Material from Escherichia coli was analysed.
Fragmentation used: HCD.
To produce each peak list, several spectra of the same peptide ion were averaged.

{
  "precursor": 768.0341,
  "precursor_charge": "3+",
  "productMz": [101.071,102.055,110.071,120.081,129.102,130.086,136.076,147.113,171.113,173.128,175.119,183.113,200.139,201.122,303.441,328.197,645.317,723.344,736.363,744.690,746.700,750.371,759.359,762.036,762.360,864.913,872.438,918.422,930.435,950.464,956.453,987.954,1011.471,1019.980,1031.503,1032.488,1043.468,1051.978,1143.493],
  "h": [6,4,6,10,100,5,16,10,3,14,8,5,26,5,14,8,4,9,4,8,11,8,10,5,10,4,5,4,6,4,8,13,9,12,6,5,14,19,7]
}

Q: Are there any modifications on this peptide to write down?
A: Yes, record carbamidomethylation on C7 and oxidation on M16.

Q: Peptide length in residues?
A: Residue count: 19.

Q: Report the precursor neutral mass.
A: The m/z less the proton mass (1.00728), all multiplied by 3, is 2301.080 Da.

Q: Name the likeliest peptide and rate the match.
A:
  AKQDMAC(cam)LLKEYQEVM(ox)NSK (very high, 99%)

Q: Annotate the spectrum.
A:
- y1-H2O, 129.102
- b2, 200.139
- y17^2, 1051.978
- imm(Y), 136.076
- y17-NH3^2, 1043.468
- y16^2, 987.954
- y17-CH4SO^2, 1019.980
- precursor-CH4SO^3, 746.700
- y1, 147.113
- precursor-NH3^3, 762.360
- y6, 723.344
- b3, 328.197
- y9, 1143.493
- b9, 1031.503
- y15^2, 930.435
- imm(Q), 101.071
- y1-NH3, 130.086
- b2-NH3, 183.113
- precursor-H2O^3, 762.036
- y14^2, 864.913
- b8, 918.422
- y8-CH4SO, 950.464
- b6, 645.317
- imm(E), 102.055